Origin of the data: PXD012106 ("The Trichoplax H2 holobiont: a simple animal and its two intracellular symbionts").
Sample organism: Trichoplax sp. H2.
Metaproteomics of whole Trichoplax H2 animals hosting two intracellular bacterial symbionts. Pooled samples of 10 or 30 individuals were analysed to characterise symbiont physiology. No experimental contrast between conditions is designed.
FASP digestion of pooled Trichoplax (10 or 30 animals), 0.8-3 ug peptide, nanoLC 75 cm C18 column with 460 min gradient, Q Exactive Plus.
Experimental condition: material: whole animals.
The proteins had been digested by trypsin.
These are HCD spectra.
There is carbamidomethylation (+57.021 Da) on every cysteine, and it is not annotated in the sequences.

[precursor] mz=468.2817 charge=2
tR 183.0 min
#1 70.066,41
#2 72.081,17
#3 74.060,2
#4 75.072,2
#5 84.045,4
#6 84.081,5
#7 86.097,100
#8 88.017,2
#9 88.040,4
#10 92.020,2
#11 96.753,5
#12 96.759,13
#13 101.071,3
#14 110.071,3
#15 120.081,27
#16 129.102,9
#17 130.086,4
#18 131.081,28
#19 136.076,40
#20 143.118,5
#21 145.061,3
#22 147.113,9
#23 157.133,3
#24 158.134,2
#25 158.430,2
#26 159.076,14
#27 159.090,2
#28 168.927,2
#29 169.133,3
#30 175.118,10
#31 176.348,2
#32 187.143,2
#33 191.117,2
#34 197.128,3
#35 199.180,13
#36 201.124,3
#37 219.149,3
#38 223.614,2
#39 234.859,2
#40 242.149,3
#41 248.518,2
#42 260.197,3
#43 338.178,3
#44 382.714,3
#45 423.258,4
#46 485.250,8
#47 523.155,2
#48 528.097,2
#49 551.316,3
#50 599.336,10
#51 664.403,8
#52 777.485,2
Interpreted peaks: 147.113 is y1, 260.197 is y2, 423.258 is y3, 551.316 is y4, 664.403 is y5, 777.485 is y6, 159.076 is b2, 129.102 is y1-H2O, 130.086 is y1-NH3, 131.081 is a2, 242.149 is internal-LQ, 84.045 is immonium Q-NH3, 84.081 is immonium K-NH3, 86.097 is immonium L/I, 101.071 is immonium Q, 136.076 is immonium Y
What it could be:
#1 SALLQYLK (0.99)
Modifications: none
Elemental formula: C44H74N10O12
Monoisotopic mass: 934.5488 Da
Precursor mass error: +0.1 ppm
Intensity explained: 53%
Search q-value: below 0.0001
Protein match: Nucleolar protein 56 (TRIADDRAFT_28215, B3S2U4)
Location: 279-286
Precursor neutral mass: 934.549 Da
Stretches of unproven order: S1-A2